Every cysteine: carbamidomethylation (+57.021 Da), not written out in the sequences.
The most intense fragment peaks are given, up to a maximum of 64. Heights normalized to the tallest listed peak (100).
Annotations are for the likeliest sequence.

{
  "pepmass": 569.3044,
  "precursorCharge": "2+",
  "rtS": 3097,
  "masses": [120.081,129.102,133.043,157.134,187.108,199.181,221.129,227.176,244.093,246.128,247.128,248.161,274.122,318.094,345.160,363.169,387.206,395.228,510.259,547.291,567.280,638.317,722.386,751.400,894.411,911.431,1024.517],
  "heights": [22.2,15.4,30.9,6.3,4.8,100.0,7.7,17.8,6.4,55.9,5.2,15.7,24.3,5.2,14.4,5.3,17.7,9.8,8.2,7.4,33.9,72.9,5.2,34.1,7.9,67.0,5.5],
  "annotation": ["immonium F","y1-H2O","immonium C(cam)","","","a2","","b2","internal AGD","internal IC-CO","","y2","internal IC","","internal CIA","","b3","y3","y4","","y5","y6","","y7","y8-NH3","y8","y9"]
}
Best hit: LICIAGDFTK 99%
PTMs: only the fixed ones; Chemical formula: C51H84N12O15S; Theoretical neutral mass: 1136.5900 Da; Intensity explained: 92%; Bonds covered: 8 of 9; Species: Brucella abortus; Measured neutral mass: 1136.594 Da

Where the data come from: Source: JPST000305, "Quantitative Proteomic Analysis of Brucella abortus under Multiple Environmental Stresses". Sample from Brucella abortus. The sample: strain: 104-M; material: cells. The peptides come from proteins digested with trypsin. These spectra were measured on Q Exactive.